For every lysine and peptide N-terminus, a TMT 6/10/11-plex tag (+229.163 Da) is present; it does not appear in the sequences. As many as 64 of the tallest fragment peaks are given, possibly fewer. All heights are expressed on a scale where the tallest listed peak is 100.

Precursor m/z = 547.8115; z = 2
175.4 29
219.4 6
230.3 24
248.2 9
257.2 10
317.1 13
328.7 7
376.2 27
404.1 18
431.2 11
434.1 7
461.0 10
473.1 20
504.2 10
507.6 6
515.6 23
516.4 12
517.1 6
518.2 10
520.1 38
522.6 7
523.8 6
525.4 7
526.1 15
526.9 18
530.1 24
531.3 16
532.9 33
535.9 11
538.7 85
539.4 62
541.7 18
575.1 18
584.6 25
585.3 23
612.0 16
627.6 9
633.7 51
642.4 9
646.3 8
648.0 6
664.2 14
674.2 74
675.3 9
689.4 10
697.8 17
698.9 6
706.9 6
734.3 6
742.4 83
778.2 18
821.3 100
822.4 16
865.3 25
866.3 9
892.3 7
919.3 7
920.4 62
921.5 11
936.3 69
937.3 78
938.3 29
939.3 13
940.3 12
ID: SNGSVFVR
P(correct): 95%
Mods: only the fixed ones | Chemical formula: C45[13C]4H80N13[15N]O14 | Error: +0.1 ppm | Share of listed intensity explained: 35% | Backbone bonds with an ion: 6 of 7 | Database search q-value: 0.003 | Protein match: ATP-dependent RNA helicase DHX30 (DHX30, Q7L2E3) | Organism: Homo sapiens | Precursor neutral mass: 1093.608 Da
Peak assignments:
317.1  b1
404.1  y3-NH3
431.2  b2
520.1  y4
538.7  precursor-H2O²⁺
575.1  b4
646.3  a5 or y6-H2O
664.2  y6
674.2  b5
675.3  b5+i
778.2  y7
821.3  b6
822.4  b6+i
892.3  a7
920.4  b7
921.5  b7+i

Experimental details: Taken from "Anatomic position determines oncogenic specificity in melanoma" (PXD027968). Derived from Homo sapiens. Sample details: strain: WM3918; material: melanoma cells; genotype: CRKL overexpression; extract: anti-V5 immunoprecipitation; multiplexed groups: V5-tagged CRKL bait (6 replicates) and untagged CRKL control (5 replicates). For digestion, trypsin was used. Mass spectrometer Orbitrap Fusion Lumos, fragmentation CID. Expect fragment mass errors of up to 0.5 m/z.